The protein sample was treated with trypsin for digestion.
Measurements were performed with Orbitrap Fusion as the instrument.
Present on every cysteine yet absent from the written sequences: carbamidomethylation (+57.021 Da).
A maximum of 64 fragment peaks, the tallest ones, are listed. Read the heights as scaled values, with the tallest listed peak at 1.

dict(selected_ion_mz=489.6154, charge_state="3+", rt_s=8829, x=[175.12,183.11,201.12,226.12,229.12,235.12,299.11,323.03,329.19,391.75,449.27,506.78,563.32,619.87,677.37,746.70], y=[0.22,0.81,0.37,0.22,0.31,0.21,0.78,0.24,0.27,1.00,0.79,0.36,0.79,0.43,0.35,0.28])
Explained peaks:
ion	m/z
y7²⁺	391.75
y8²⁺	449.27
y10²⁺	563.32
y11²⁺	619.87
a2	201.12
y9²⁺	506.78
y12²⁺	677.37
b2	229.12
y3	329.19
y1	175.12
Matches:
#1 LDILDDALIRPGR [speculative, 35%]
#2 IDLIDDALLRPGR [speculative, 30%]
#3 IDILDDALLRPGR [speculative, 30%]
The I/L forms fit the peaks equally well.
Observed mass: 1465.824 Da